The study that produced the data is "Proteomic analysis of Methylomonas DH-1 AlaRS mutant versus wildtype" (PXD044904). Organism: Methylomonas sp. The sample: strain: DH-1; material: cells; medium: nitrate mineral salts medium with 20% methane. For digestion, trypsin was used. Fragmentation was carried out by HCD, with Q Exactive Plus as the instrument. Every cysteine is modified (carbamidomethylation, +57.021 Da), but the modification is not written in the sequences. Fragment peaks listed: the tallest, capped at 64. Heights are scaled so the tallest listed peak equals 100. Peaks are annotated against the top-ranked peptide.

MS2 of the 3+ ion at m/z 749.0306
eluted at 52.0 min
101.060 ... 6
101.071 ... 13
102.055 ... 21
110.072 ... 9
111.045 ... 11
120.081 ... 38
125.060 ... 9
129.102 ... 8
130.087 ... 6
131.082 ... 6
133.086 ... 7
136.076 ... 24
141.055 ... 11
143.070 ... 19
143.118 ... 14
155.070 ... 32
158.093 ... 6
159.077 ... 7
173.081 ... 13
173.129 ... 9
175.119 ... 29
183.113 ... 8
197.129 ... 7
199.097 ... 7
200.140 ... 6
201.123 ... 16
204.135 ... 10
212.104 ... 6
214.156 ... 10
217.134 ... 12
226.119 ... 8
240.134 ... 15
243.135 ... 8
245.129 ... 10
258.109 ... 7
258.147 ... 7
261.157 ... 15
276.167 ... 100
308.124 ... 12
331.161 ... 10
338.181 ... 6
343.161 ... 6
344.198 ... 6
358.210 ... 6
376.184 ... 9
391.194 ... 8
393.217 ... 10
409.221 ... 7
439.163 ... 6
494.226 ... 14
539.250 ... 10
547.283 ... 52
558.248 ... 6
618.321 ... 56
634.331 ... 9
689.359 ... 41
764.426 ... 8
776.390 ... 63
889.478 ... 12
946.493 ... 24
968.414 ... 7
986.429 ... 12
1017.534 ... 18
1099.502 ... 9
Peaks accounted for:
| m/z | ion |
|---|---|
| 175.12 | y1 +R |
| 276.17 | y2 +T |
| 391.19 | y3 +D |
| 547.28 | y5 +GV |
| 618.32 | y6 +A |
| 689.36 | y7 +A |
| 776.39 | y8 +S |
| 889.48 | y9 +L |
| 946.49 | y10 +G |
| 1017.53 | y11 +A |
| 201.12 | b2 +IS |
| 258.15 | b3 +G |
| 986.43 | b9 |
| 158.09 | y1-NH3 |
| 183.11 | b2-H2O |
| 240.13 | b3-H2O |
| 968.41 | b9-H2O |
| 173.13 | a2 |
| 131.08 | int SA-CO |
| 159.08 | int SA |
| 243.14 | int LE |
| 258.11 | int EAG |
| 308.12 | int SGY |
| 343.16 | int AGVD |
| 439.16 | int SGYM |
| 102.06 | imm E |
| 120.08 | imm F |
| 136.08 | imm Y |
Suggested sequence: ISGYMFESALEAGLSAAGVDTR
Probability: 99%
Chemical formula: C97H153N25O34S
Intensity explained: 63%
Bond coverage: 13 of 21
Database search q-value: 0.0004
Measured neutral mass: 2244.070 Da